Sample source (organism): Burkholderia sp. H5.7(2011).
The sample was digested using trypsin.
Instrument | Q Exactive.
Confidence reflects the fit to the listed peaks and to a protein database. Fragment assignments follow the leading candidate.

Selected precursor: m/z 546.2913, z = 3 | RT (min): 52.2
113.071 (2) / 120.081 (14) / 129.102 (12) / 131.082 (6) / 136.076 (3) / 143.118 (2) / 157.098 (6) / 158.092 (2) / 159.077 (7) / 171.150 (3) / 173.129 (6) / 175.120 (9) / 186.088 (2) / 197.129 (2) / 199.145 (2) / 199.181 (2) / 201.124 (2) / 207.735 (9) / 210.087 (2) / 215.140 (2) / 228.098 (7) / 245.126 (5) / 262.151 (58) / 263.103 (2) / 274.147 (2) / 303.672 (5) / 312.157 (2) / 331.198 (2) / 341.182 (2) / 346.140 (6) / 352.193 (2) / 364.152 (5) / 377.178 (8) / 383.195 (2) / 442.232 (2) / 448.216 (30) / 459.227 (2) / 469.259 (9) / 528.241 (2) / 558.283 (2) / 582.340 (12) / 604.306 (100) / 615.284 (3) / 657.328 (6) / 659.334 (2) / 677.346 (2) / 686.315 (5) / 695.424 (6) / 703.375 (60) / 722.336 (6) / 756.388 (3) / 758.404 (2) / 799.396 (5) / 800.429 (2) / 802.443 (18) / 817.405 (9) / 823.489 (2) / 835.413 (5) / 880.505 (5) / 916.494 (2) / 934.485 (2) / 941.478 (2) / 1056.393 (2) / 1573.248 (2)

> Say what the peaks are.
* 604.31 = y6
* 703.38 = y7
* 262.15 = y2
* 448.22 = y4
* 802.44 = y8
* 120.08 = imm F
* 129.10 = internal VG-28
* 175.12 = y1
* 817.41 = b8-18
* 377.18 = y3
* 159.08 = b2
* 228.10 = b3-18
* 173.13 = internal SI-28
* 722.34 = b7
* 157.10 = internal VG
* 346.14 = internal FDT-18
* 131.08 = a2
* 364.15 = internal FDT
* 245.13 = y2-17
* 171.15 = internal VV-28
* 263.10 = internal FD
* 215.14 = internal TL
* 934.49 = b9
* 201.12 = internal SI
* 341.18 = b4-18
* 199.15 = internal VV
* 274.15 = y5^2
* 197.13 = internal TL-18
* 158.09 = y1-17
* 352.19 = y7^2

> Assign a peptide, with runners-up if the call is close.
ASSIFDTLVVGVADSR, 0.99

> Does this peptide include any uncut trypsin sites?
No, none.

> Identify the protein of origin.
Phosphopantetheine adenylyltransferase (coaD, A0AA88Z8K4, Burkholderia cepacia), residues 24 to 39 (not unique: other genes encoding it, 1).

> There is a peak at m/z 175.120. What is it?
That's y1 at m/z 175.120, in other words the last residue (R), charge 1+.

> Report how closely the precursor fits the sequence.
The deviation from the calculated m/z of 546.2895 is +3.2 ppm.